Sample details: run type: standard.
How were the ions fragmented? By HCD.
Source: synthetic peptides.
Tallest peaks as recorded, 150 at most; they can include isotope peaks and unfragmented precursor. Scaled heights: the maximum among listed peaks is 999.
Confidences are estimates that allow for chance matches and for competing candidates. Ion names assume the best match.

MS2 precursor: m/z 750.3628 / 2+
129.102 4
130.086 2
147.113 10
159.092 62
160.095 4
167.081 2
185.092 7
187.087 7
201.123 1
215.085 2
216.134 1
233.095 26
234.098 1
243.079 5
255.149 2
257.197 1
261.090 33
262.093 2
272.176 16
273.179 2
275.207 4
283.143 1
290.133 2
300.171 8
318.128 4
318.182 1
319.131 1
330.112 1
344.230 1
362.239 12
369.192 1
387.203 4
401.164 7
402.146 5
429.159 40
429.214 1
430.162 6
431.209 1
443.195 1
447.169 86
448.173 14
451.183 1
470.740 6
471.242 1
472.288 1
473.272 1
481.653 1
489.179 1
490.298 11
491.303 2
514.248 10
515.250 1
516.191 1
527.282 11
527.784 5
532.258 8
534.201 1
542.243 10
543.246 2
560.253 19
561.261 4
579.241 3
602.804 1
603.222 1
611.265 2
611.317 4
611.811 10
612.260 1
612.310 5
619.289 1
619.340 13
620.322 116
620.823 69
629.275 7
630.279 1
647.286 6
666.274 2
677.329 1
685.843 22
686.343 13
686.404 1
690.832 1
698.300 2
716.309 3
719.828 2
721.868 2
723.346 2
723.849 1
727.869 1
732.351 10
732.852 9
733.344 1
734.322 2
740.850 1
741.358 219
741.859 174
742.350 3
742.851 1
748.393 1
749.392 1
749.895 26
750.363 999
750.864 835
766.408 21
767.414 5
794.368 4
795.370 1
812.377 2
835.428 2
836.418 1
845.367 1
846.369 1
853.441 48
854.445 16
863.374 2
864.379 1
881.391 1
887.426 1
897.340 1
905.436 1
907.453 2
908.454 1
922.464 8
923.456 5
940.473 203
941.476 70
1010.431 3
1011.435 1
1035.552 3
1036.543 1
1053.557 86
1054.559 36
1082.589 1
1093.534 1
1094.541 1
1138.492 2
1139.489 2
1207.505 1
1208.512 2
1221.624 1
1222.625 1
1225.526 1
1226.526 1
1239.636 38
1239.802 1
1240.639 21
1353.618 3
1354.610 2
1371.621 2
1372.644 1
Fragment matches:
750.363	precursor^2
750.864	precursor^2 M+1
741.358	precursor-H2O^2
940.473	y(8)
741.859	precursor-H2O^2 M+1
620.322	y(10)^2
1053.557	y(9)
447.169	b(3)
941.476	y(8) M+1
620.823	y(10)^2 M+1
159.092	imm W
853.441	y(7)
429.159	b(3)-H2O
1239.636	y(10)
1054.559	y(9) M+1
261.090	b(2)
233.095	a(2)
685.843	y(11)^2
766.408	y(6)
1240.639	y(10) M+1
560.253	b(4)
854.445	y(7) M+1
272.176	WI-CO internal
448.173	b(3) M+1
686.343	y(11)^2 M+1
619.340	y(5)
362.239	y(3)
527.282	y(9)^2
490.298	y(4)
542.243	b(4)-H2O
611.811	y(10)-NH3^2
147.113	y(1)
922.464	y(8)-H2O
300.171	WI internal
532.258	a(4)
629.275	b(5)-H2O
647.286	b(5)
470.740	y(8)^2
430.162	b(3)-H2O M+1
767.414	y(6) M+1
612.310	y(10)-NH3^2 M+1
243.079	b(2)-H2O
527.784	y(9)^2 M+1
129.102	y(1)-H2O
275.207	y(2)
318.128	MW internal
611.317	y(10)-H2O^2
387.203	WIS internal
561.261	b(4) M+1
160.095	imm W M+1
1353.618	b(11)
1035.552	y(9)-H2O
1010.431	b(8)
716.309	b(6)-H2O
543.246	b(4)-H2O M+1
290.133	MW-CO internal
262.093	b(2) M+1
734.322	b(6)
1354.610	b(11) M+1
273.179	WI-CO internal M+1
1139.489	b(9) M+1
863.374	b(7)-H2O
1208.512	b(10)-H2O M+1
130.086	y(1)-NH3
835.428	y(7)-H2O
491.303	y(4) M+1
1138.492	b(9)
619.289	a(5)
836.418	y(7)-NH3
1226.526	b(10) M+1
630.279	b(5)-H2O M+1
234.098	a(2) M+1
471.242	y(8)^2 M+1
1011.435	b(8) M+1
1221.624	y(10)-H2O
344.230	y(3)-H2O
473.272	y(4)-NH3
1225.526	b(10)
1207.505	b(10)-H2O
369.192	WIS-H2O internal
201.123	IS internal
472.288	y(4)-H2O
881.391	b(7)
677.329	y(11)-NH3^2
216.134	SK internal
1222.625	y(10)-H2O M+1
319.131	MW internal M+1
451.183	SSFE internal
431.209	MWI internal
864.379	b(7)-H2O M+1
748.393	y(6)-H2O
257.197	y(2)-H2O
ID: EMWISSFEQSKK, 99%
Mods: none; Mass error: -1.0 ppm; Matched intensity: 96%; Cleavages seen: 11 of 11; Precursor neutral mass: 1498.711 Da